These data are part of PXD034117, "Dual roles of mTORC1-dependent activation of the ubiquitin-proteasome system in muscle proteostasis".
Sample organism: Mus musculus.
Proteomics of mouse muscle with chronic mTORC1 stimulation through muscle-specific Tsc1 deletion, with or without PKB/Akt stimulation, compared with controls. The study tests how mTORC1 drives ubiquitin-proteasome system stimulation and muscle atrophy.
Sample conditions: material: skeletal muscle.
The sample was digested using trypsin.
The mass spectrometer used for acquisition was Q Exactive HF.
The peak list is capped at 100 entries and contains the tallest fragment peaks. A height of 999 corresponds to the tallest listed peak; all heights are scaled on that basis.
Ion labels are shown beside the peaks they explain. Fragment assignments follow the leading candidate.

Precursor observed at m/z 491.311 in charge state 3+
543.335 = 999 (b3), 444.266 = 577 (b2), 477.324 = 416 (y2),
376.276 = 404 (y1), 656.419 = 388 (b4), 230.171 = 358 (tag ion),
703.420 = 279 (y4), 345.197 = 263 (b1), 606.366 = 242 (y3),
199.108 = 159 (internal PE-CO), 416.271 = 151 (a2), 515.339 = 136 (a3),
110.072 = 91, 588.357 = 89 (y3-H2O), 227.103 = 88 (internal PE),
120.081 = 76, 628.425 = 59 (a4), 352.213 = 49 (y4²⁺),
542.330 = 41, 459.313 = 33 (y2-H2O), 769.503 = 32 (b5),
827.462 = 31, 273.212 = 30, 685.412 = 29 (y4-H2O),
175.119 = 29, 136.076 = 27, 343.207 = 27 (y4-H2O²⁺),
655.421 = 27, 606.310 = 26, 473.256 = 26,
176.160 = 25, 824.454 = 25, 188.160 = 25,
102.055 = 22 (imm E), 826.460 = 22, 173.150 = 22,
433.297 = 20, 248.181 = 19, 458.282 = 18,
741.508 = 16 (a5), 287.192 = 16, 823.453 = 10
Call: (+229.16)-DVVILPETK(+229.16) (confidence 99%)
Modifications: a TMT 6/10/11-plex tag on the N-terminus and a TMT 6/10/11-plex tag on K9 | Theoretical neutral mass: 1470.9063 Da | Matched intensity: 89% | Bond coverage: 8 of 8 | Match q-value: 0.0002 | Protein match: Microtubule-associated protein 4 (Map4, P27546) | Protein positions: 487-495 | Precursor neutral mass: 1470.911 Da